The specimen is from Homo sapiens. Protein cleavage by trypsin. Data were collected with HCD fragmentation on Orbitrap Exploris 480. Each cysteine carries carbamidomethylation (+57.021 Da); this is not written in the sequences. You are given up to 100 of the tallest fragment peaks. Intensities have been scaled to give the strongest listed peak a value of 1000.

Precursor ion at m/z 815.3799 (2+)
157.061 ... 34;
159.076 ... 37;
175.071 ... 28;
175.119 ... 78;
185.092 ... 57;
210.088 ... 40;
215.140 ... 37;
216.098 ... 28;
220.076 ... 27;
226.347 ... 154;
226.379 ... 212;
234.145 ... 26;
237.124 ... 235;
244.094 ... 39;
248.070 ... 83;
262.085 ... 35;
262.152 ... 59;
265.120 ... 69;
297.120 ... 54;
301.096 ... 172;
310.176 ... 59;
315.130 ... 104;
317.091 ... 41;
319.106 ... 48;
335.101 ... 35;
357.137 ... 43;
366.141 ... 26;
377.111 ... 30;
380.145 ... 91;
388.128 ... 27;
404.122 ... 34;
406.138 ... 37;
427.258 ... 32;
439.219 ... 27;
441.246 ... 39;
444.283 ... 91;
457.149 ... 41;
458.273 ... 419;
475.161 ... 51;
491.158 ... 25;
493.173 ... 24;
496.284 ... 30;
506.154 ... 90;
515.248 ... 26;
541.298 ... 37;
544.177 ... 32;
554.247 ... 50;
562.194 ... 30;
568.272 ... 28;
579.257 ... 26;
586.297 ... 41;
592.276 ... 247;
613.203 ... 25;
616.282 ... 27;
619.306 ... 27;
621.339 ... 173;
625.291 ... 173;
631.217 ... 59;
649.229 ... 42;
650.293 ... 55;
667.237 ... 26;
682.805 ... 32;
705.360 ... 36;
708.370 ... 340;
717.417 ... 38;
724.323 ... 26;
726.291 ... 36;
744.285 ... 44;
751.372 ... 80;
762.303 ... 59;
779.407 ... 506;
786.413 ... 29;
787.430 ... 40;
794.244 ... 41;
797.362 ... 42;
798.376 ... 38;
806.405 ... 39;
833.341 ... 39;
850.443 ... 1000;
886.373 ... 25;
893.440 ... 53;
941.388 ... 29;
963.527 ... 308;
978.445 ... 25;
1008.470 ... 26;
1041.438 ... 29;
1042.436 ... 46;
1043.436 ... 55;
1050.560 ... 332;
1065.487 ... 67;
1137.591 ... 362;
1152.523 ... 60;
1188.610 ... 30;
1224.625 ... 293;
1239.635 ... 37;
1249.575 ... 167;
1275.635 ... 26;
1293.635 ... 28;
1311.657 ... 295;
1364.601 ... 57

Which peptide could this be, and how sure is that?
ASCSSSSIAASYPVSR (confidence 99%)

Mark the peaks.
[(157.061, "internal-SS-H2O"), (159.076, "b2"), (175.071, "internal-SS"), (175.119, "y1"), (220.076, "internal-SC-CO"), (248.070, "internal-SC"), (262.152, "y2"), (301.096, "b3-H2O"), (317.091, "internal-SCS-H2O"), (319.106, "b3"), (335.101, "internal-SCS"), (388.128, "b4-H2O"), (406.138, "b4"), (441.246, "y4-NH3"), (458.273, "y4"), (475.161, "b5-H2O"), (493.173, "b5"), (562.194, "b6-H2O"), (621.339, "y5"), (649.229, "b7-H2O"), (667.237, "b7"), (708.370, "y6"), (762.303, "b8-H2O"), (779.407, "y7"), (833.341, "b9-H2O"), (850.443, "y8"), (963.527, "y9"), (1050.560, "y10"), (1137.591, "y11"), (1224.625, "y12"), (1293.635, "y13-H2O"), (1311.657, "y13")]

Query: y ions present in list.
y1, y2, y4, y5, y6, y7, y8, y9, y10, y11, y12 and y13.

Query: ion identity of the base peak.
m/z 850.443 is assigned as y8, that is, the last 8 residues (AASYPVSR), charge 1+.

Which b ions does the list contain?
b2, b3, b4, b5 and b7.